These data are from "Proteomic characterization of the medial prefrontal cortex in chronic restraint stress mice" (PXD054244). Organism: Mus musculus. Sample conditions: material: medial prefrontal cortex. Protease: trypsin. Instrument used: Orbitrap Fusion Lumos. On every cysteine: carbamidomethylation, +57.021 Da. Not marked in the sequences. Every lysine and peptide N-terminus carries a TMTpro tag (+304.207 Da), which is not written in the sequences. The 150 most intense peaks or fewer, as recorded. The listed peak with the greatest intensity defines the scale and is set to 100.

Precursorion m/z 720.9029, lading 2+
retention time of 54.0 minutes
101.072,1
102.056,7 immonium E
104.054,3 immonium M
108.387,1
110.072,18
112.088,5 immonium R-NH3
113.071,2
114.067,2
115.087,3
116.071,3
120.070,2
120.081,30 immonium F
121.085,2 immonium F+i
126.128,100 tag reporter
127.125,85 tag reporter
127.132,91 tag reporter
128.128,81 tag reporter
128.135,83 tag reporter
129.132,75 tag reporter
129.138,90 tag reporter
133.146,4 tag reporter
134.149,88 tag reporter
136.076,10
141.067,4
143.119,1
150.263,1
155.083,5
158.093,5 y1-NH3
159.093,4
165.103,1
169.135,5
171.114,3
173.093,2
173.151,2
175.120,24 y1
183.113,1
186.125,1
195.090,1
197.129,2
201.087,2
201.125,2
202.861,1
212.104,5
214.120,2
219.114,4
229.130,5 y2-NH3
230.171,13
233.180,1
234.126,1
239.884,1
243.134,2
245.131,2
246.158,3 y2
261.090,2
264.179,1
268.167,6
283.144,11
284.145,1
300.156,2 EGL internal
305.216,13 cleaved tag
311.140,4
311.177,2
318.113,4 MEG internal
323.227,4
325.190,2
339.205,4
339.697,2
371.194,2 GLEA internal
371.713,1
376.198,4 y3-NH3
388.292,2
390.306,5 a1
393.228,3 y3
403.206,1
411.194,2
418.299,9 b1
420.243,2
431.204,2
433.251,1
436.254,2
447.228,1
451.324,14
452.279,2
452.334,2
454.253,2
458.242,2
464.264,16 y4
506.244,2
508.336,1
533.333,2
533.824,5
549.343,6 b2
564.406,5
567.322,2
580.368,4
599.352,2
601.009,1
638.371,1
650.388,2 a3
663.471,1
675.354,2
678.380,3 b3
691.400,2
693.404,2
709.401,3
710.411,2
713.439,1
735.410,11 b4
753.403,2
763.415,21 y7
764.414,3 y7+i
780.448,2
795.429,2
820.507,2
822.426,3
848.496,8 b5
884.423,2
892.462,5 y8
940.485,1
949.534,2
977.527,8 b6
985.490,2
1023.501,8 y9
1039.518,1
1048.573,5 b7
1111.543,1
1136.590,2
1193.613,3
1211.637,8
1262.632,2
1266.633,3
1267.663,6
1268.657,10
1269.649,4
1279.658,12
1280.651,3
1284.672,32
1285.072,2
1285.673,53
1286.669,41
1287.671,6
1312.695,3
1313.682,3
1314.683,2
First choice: LMEGLEAFAR (good, 90%)
Formula: C58[13C]7H106N14[15N]2O18S | Calculated mass: 1439.7767 Da | Explained intensity: 68% | Backbone bonds with an ion: 9 of 9 | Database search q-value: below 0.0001 | From protein: N-alpha-acetyltransferase 80 (Naa80, Q9R123) | Position in protein: 184-193 | Order not shown by the fragments: none